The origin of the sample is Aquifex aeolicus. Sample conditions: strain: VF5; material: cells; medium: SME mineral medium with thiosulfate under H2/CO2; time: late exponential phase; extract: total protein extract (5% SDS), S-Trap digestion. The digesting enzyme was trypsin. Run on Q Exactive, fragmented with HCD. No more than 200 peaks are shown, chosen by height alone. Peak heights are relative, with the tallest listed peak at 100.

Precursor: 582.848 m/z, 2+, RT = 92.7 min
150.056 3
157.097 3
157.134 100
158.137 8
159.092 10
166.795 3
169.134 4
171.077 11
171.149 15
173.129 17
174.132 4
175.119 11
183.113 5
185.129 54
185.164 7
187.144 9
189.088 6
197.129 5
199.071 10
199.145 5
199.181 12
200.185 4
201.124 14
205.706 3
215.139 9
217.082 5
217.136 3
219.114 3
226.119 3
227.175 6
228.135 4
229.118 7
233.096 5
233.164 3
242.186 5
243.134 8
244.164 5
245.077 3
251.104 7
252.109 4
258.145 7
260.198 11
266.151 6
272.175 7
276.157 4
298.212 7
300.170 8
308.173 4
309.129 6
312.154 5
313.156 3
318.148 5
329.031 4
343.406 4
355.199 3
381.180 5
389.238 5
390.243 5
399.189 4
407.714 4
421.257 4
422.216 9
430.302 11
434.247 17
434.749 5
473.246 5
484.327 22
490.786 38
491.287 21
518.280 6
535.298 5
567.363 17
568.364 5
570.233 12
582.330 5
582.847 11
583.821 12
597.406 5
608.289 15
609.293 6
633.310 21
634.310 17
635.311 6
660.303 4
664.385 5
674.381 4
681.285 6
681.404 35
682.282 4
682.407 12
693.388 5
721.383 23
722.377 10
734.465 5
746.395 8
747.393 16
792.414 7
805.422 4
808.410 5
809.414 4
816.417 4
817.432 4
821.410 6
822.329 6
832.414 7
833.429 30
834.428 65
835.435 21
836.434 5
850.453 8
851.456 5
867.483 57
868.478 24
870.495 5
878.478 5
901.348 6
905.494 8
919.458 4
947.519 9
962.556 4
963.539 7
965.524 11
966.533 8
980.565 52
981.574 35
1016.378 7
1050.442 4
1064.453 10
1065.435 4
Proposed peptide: AILWNHGILK
How sure: very strong, 99%
Alternative assignments: none
Mods: none; Molecular formula: C56H89N15O12; Cleavages seen: 7 of 9; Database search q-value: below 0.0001; Protein match: Small ribosomal subunit protein bS16 (rpsP, O66523); Residues: 71-80
What each peak is: 260.198 [y2], 430.302 [y4], 567.363 [y5], 681.404 [y6], 867.483 [y7], 434.247 [y7(2+)], 980.565 [y8], 490.786 [y8(2+)], 185.129 [b2], 298.212 [b3], 792.414 [b7], 905.494 [b8], 242.186 [y2-H2O], 664.385 [y6-NH3], 850.453 [y7-NH3], 963.539 [y8-NH3], 157.134 [a2], 582.847 [parent(2+)], 308.173 [int HGI], 309.129 [int NHG], 421.257 [int HGIL], 422.216 [int NHGI], 159.092 [Imm-W], 158.137 [a2 isotope], 434.749 [y7(2+) isotope], 491.287 [y8(2+) isotope], 568.364 [y5 isotope], 682.407 [y6 isotope], 851.456 [y7-NH3 isotope], 981.574 [y8 isotope]